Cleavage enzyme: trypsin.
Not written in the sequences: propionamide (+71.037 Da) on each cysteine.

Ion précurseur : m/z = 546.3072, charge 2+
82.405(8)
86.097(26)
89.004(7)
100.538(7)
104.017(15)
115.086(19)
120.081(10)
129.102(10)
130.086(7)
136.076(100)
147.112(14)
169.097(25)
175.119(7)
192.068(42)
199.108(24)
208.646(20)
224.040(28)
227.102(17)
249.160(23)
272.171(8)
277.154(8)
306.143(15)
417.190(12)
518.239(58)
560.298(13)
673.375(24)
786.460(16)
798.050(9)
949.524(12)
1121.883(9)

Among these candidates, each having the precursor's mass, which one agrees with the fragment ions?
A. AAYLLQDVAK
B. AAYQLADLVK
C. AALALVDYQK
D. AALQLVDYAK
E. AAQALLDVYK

Candidate A: AAYLLQDVAK. Matches (b and y ions) = 6 for A, 4 for B, 2 for C, 2 for D and 2 for E.

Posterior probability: 99%
Peak assignments:
immonium L/I 86.10
a2 115.09
y1-H2O 129.10
y1-NH3 130.09
immonium Y 136.08
y1 147.11
int(YL) 277.15
b3 306.14
y5 560.30
y6 673.38
y7 786.46
y8 949.52